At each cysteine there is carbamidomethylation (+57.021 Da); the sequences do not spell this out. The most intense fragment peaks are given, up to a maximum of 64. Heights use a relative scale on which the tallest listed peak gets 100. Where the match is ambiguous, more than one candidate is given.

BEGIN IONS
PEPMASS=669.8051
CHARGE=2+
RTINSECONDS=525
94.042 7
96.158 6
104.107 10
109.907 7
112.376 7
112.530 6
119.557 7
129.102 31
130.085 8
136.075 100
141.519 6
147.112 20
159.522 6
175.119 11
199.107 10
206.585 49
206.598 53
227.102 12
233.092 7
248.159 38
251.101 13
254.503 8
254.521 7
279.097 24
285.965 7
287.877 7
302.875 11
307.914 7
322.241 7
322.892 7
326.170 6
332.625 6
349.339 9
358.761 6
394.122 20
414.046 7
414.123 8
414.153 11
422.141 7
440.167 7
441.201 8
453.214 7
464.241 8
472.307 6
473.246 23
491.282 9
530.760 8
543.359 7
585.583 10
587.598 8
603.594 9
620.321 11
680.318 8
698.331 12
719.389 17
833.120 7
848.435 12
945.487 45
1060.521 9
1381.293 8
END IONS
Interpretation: YDDPEVQ(deam)KDTK
Confidence: 99%
Monoisotopic mass: 1337.5987 Da; Error: -2.3 ppm; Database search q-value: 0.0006; Species: Mus musculus; Precursor neutral mass: 1337.596 Da
Assignments:
| m/z | ion |
|---|---|
| 129.102 | y1-H2O |
| 130.085 | y1-NH3 |
| 136.075 | imm Y |
| 147.112 | y1 |
| 199.107 | int. PE-CO |
| 227.102 | int. PE |
| 248.159 | y2 |
| 251.101 | a2 |
| 279.097 | b2 |
| 326.170 | int. PEV |
| 394.122 | b3 |
| 464.241 | y8-H2O++ |
| 473.246 | y8++ |
| 491.282 | y4 |
| 530.760 | y9++ |
| 620.321 | y5 |
| 698.331 | int. PEVQ(deam)KD |
| 719.389 | y6 |
| 848.435 | y7 |
| 945.487 | y8 |
| 1060.521 | y9 |

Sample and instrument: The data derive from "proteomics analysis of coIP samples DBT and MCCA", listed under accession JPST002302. The origin of the sample is Mus musculus. Experimental condition: treatment: anti-DBT antibody pull-down. The protease used was trypsin. Mass spectrometer Q Exactive, fragmentation HCD.